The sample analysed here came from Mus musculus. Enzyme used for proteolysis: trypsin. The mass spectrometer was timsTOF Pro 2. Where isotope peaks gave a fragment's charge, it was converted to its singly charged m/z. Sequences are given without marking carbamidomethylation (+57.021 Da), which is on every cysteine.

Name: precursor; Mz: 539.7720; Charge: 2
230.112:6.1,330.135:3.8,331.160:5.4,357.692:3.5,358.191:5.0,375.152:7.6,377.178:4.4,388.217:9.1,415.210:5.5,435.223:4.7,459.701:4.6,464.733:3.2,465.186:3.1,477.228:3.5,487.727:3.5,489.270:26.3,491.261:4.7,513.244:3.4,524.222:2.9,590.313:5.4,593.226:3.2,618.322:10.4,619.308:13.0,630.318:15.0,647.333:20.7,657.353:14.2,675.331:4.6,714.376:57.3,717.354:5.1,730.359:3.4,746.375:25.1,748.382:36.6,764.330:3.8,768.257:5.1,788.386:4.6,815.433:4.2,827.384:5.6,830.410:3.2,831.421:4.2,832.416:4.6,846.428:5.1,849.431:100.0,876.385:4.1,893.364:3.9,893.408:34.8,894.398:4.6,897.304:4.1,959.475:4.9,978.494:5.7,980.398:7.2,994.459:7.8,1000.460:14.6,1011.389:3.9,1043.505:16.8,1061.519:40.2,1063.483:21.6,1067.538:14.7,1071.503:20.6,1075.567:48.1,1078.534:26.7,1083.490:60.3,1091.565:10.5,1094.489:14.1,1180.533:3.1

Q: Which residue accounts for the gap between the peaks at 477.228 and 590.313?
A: A residue mass of 113.084, that of leucine or isoleucine (L/I), matches the observed gap of 113.085.

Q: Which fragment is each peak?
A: 477.228 = y4, 590.313 = y5 +I, 647.333 = y6 +G, 748.382 = y7 +T, 849.431 = y8 +T, 230.112 = b2 +TQ, 331.160 = b3 +T, 831.421 = y8-H2O, 959.475 = y9-H2O, 827.384 = b8-H2O, 1078.534 = precursor

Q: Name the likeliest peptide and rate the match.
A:
1. TQTTGIENSK (confidence 0.99)

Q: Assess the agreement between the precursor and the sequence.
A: Taking 539.7724 as the calculated m/z, the error equals -0.7 ppm.